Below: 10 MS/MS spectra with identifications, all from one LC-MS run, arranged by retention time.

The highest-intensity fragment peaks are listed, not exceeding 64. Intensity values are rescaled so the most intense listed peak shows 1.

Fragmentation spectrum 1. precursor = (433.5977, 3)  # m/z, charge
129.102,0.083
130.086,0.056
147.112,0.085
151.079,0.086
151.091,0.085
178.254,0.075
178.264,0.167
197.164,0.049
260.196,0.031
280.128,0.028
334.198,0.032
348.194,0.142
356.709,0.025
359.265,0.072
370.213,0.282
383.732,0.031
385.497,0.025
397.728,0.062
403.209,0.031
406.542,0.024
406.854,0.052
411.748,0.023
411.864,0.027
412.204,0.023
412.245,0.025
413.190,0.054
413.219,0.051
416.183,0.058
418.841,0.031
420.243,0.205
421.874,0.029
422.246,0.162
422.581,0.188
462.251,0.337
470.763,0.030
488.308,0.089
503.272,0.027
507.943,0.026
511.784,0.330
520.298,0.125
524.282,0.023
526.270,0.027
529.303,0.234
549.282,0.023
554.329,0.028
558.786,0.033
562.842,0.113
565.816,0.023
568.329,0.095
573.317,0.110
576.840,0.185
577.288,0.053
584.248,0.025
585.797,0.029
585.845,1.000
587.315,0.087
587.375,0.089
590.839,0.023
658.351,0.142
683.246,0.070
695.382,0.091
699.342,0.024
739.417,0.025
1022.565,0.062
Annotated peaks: y1-H2O (129.102); y1-NH3 (130.086); y1 (147.112); y2 (260.196); b6-NH3^2+ (348.194); b6^2+ (356.709); y3 (359.265); b7-NH3^2+ (397.728); b8-NH3^2+ (462.251); b8^2+ (470.763); y4 (488.308); b9-NH3^2+ (511.784); b9^2+ (520.298); y9^2+ (529.303); b10-NH3^2+ (568.329); b10^2+ (576.840); y10^2+ (585.845); y5 (587.375); b6-NH3 (695.382); b9-NH3 (1022.565)
Best hit: KIREGQVEVLK
Est. probability: 99%
Runners-up: n/a

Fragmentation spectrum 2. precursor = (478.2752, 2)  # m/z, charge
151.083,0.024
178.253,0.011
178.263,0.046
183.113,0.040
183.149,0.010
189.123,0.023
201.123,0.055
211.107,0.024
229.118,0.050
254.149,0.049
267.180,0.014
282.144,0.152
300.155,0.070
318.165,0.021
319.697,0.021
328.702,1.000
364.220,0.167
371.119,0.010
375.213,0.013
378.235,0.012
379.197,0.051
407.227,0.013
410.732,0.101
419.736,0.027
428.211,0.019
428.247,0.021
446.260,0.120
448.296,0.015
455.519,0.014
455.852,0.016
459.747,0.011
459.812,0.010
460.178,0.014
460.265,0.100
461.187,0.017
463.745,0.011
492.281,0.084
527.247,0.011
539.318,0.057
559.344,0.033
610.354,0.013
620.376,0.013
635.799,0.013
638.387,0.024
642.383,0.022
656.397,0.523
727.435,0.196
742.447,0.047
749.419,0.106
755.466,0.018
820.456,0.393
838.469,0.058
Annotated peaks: y2 (189.123); a2 (201.123); b2-H2O (211.107); b2 (229.118); b3-H2O (282.144); b3 (300.155); y3 (318.165); b6^2+ (319.697); y6^2+ (328.702); y7^2+ (364.220); b7-H2O^2+ (375.213); b4-H2O (379.197); b8-H2O^2+ (410.732); b8^2+ (419.736); y4-H2O (428.247); y4 (446.260); b5-H2O (492.281); int PLKEA (539.318); y5 (559.344); b6-H2O (620.376); b6 (638.387); y6 (656.397); y7 (727.435); b7-H2O (749.419); b8-H2O (820.456); b8 (838.469)
Best hit: EVAPLKEAV
Est. probability: 99%
Runners-up: n/a

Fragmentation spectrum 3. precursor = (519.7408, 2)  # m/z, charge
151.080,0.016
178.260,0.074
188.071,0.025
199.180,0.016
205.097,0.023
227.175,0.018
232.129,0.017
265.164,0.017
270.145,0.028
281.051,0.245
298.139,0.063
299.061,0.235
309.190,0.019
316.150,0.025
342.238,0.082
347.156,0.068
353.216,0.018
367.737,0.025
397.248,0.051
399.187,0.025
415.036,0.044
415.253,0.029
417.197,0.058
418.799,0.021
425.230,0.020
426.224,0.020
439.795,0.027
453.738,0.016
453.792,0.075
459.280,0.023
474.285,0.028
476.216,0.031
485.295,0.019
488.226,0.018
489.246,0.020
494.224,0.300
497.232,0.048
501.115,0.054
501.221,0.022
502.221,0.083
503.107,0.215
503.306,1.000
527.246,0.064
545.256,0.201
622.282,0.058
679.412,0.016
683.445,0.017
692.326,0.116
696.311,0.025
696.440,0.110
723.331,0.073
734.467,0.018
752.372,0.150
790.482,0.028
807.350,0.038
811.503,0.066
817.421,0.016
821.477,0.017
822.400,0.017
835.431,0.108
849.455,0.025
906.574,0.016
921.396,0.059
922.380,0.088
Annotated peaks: y2 (232.129); b3-H2O (298.139); b3 (316.150); y3 (347.156); b4-H2O (399.187); b4 (417.197); y4-H2O (476.216); y4 (494.224); b5-H2O (527.246); b5 (545.256); y5 (622.282); b6 (692.326); y6 (723.331); b7 (807.350); y7 (822.400); b8 (921.396)
Best hit: DTVTQFDNV
Est. probability: 99%
Runners-up: n/a

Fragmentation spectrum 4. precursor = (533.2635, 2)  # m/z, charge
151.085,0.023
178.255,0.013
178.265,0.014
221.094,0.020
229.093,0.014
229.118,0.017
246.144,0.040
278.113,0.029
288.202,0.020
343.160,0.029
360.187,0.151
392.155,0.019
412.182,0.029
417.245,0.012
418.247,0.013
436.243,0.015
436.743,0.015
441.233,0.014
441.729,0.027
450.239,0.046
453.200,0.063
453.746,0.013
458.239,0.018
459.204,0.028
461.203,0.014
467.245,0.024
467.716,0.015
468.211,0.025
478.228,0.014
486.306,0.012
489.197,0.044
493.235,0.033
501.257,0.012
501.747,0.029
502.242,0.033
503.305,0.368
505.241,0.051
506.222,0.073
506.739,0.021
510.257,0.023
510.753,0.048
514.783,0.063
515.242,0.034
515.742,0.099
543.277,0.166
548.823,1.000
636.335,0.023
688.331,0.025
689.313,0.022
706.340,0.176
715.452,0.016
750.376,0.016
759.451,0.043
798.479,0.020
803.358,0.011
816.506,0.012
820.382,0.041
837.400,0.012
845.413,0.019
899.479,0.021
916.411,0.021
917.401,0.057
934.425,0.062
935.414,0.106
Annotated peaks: b2 (229.118); y2 (246.144); y3-NH3 (343.160); y3 (360.187); int YNN (392.155); b4-H2O (412.182); int SNLY (478.228); y4-H2O (505.241); y4-NH3 (506.222); b5 (543.277); y5 (636.335); b6-H2O (688.331); b6-NH3 (689.313); b6 (706.340); y6 (750.376); b7-NH3 (803.358); b7 (820.382); y7 (837.400); b8-H2O (916.411); b8-NH3 (917.401); b8 (934.425)
Best hit: EVSNLYNNI
Est. probability: 99%
Runners-up: n/a

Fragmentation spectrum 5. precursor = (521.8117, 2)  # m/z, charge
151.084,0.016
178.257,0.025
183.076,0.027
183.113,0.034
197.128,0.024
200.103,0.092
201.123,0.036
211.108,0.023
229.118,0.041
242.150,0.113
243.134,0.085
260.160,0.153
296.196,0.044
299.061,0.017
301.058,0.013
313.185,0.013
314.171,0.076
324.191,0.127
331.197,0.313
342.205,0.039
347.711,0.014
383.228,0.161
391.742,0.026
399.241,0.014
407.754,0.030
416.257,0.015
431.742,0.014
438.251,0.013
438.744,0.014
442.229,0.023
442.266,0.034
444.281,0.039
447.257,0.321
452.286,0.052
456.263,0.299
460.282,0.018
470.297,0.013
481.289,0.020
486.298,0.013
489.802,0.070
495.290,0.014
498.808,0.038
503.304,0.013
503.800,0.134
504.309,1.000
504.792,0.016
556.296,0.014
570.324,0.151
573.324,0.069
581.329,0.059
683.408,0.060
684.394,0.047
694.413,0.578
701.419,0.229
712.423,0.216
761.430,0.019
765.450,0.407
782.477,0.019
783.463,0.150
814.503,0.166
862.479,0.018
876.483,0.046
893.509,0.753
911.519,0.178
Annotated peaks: int AQ (200.103); a2 (201.123); b2-H2O (211.108); b2 (229.118); y2-H2O (242.150); y2-NH3 (243.134); y2 (260.160); y3-H2O (313.185); y3-NH3 (314.171); b3-H2O (324.191); y3 (331.197); b3 (342.205); b6-H2O^2+ (347.711); b7-H2O^2+ (383.228); y7-NH3^2+ (399.241); y7^2+ (407.754); int ELAQ (442.229); int KELA (442.266); y4 (444.281); b8-H2O^2+ (447.257); b4-H2O (452.286); b8^2+ (456.263); b4 (470.297); y5-NH3 (556.296); y5 (573.324); b5-H2O (581.329); y6-H2O (683.408); y6-NH3 (684.394); b6-H2O (694.413); y6 (701.419); b6 (712.423); b7-H2O (765.450); b7 (783.463); y7 (814.503); b8-H2O (893.509); b8 (911.519)
Best hit: EVIKELAQI
Est. probability: 99%
Runners-up: n/a

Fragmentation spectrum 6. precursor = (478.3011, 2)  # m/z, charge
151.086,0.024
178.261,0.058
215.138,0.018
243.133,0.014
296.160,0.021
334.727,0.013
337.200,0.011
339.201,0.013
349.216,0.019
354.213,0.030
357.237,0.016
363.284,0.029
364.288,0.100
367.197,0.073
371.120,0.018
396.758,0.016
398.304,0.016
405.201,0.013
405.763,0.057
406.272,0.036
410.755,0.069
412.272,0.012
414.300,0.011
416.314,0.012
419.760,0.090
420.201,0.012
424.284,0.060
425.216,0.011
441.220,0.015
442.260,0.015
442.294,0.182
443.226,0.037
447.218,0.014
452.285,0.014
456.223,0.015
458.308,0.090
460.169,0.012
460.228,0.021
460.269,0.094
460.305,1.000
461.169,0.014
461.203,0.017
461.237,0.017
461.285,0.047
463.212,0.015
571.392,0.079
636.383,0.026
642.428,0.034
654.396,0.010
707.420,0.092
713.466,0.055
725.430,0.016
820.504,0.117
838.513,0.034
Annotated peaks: a2 (215.138); b2 (243.133); b3-H2O (296.160); b7-H2O^2+ (354.213); y7^2+ (357.237); b4-H2O (367.197); b8-H2O^2+ (410.755); b8^2+ (419.760); y4 (458.308); y5 (571.392); b6-H2O (636.383); y6 (642.428); b6 (654.396); b7-H2O (707.420); y7 (713.466); b7 (725.430); b8-H2O (820.504); b8 (838.513)
Best hit: ELAALRALV
Est. probability: 99%
Runners-up: n/a

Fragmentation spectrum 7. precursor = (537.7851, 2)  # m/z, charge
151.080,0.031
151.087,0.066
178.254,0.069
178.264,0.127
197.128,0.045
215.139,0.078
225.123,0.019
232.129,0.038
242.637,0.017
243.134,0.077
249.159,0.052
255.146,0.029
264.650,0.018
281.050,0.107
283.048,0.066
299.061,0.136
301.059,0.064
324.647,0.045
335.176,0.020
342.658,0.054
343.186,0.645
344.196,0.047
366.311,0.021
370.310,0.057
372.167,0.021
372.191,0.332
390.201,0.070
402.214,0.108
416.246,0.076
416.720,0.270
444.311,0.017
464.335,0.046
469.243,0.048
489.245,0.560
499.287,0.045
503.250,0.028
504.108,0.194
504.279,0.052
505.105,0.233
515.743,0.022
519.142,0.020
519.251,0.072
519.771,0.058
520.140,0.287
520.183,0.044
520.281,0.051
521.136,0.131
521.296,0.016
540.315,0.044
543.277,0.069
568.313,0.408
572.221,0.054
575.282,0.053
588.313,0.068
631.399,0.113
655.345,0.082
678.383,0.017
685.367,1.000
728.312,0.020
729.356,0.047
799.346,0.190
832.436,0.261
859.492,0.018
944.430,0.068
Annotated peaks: int PV (197.128); a2 (215.139); b2-H2O (225.123); b2 (243.134); y2 (255.146); y6^2+ (343.186); int FPV (344.196); int SFH (372.167); b3-H2O (372.191); b3 (390.201); y3 (402.214); y7^2+ (416.720); b4-H2O (469.243); y4 (489.245); b5-H2O (568.313); y5 (588.313); b6-H2O (655.345); y6 (685.367); y7 (832.436)
Best hit: EIFPVSFHV
Est. probability: 99%
Runners-up: n/a

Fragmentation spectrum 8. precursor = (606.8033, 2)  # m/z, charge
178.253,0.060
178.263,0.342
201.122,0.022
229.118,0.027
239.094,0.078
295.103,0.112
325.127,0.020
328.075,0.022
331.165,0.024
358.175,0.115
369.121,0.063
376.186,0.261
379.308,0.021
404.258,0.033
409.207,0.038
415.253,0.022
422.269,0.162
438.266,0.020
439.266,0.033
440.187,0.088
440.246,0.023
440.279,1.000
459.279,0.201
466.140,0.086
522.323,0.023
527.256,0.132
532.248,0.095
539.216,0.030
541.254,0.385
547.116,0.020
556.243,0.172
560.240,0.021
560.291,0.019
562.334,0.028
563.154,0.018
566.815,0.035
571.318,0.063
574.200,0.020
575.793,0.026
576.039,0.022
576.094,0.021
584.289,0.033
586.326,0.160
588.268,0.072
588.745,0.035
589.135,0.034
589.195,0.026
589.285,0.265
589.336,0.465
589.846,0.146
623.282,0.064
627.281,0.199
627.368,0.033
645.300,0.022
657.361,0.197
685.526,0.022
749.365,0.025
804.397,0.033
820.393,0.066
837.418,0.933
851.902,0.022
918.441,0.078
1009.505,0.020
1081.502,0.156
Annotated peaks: a2 (201.122); b2 (229.118); b3-H2O (358.175); b3 (376.186); y3 (409.207); y4-NH3 (539.216); y4 (556.243); b5 (586.326); y5 (627.281); b6 (657.361); b7 (804.397); y7-NH3 (820.393); y7 (837.418); b8 (918.441); b9 (1081.502)
Best hit: EVFPLAM(+15.99)NYL
Est. probability: 99%
Runners-up: n/a

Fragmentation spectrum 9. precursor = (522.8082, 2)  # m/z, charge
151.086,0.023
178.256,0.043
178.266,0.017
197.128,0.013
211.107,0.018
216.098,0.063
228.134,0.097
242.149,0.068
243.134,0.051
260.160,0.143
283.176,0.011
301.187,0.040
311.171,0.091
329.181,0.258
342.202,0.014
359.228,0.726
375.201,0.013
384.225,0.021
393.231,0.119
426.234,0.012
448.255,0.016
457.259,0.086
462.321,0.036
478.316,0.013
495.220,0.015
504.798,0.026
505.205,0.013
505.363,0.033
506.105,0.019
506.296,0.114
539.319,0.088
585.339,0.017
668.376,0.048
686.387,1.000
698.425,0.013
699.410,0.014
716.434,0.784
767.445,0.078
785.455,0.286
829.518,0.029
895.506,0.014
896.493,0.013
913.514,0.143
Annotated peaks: b2 (216.098); int VQ (228.134); y2-H2O (242.149); y2-NH3 (243.134); y2 (260.160); a3 (301.187); b3-H2O (311.171); b3 (329.181); y3-NH3 (342.202); y3 (359.228); int FVQ (375.201); b4 (426.234); y4 (506.296); b5 (539.319); int PLFVQ (585.339); b6-H2O (668.376); b6 (686.387); y6-NH3 (699.410); y6 (716.434); b7-H2O (767.445); b7 (785.455); y7 (829.518); b8-H2O (895.506); b8-NH3 (896.493); b8 (913.514)
Best hit: NTIPLFVQL
Est. probability: 99%
Runners-up: n/a

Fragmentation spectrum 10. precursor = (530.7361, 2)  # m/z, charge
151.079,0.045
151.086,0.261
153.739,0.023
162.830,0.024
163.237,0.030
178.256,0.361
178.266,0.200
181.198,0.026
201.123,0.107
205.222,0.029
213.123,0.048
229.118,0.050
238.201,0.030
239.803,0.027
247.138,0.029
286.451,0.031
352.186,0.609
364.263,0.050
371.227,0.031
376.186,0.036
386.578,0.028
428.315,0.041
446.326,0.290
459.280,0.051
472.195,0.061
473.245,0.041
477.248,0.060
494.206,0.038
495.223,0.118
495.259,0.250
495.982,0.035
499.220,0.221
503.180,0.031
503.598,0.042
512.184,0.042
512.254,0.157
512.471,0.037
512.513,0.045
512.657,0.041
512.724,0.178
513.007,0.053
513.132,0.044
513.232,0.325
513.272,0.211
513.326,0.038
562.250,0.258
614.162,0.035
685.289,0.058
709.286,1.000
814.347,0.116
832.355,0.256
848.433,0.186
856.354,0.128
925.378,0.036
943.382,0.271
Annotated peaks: a2 (201.123); b2 (229.118); y3 (352.186); b3 (376.186); y4 (499.220); b5 (562.250); y6 (685.289); b6 (709.286); y7-H2O (814.347); y7 (832.355); b7 (856.354); b8-H2O (925.378); b8 (943.382)
Best hit: DIFDAM(+15.99)FSV
Est. probability: 99%
Runners-up: n/a

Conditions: Sample species: Homo sapiens. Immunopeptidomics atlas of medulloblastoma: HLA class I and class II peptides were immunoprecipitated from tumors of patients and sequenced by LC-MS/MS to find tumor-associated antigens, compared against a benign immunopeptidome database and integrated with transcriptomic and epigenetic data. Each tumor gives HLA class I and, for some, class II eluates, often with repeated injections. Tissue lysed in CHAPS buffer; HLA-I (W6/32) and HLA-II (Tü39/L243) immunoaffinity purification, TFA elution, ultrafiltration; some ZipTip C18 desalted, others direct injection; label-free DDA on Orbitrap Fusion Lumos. The sample: material: brain tumor tissue; clinical group: medulloblastoma; extract: HLA class I immunoprecipitation (W6/32). There was no protease digestion in this experiment. Precursors were fragmented using CID; instrument: Orbitrap Fusion Lumos.